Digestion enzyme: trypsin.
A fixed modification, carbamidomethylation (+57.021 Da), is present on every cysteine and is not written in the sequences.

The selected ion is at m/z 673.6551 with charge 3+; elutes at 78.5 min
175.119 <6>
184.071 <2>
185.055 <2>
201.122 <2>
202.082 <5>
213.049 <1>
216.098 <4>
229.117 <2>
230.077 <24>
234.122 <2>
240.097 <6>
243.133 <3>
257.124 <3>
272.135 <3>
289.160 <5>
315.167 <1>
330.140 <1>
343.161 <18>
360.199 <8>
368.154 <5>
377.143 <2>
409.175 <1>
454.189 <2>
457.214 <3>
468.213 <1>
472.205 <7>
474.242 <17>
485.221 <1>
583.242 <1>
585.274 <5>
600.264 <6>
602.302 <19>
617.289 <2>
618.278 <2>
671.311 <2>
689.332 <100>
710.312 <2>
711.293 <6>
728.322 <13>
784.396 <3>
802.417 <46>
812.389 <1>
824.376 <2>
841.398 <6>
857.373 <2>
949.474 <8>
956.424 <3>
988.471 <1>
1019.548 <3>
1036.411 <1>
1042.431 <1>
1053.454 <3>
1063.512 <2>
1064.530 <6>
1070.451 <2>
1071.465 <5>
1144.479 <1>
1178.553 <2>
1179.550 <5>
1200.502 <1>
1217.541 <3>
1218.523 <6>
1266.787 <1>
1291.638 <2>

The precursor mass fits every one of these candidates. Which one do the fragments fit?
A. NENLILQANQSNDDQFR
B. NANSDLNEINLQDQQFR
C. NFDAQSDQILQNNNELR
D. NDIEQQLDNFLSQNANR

Answer: D, NDIEQQLDNFLSQNANR. Matched b and y ions per candidate: 1 for A, 1 for B, 2 for C and 18 for D.

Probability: 99%
Fragment assignments: 175.119 y1, 289.160 y2, 360.199 y3, 474.242 y4, 602.302 y5, 689.332 y6, 802.417 y7, 949.474 y8, 1178.553 y10, 1291.638 y11, 230.077 b2, 343.161 b3, 472.205 b4, 600.264 b5, 728.322 b6, 841.398 b7, 956.424 b8, 1217.541 b10, 272.135 y2-NH3, 457.214 y4-NH3, 585.274 y5-NH3, 784.396 y7-H2O, 213.049 b2-NH3, 454.189 b4-H2O, 583.242 b5-NH3, 710.312 b6-H2O, 711.293 b6-NH3, 824.376 b7-NH3, 1053.454 b9-NH3, 1200.502 b10-NH3, 202.082 a2, 315.167 a3, 201.122 int. LS, 216.098 int. SQ, 229.117 int. DI, 243.133 int. IE, 257.124 int. QQ, 330.140 int. SQN, 377.143 int. DNF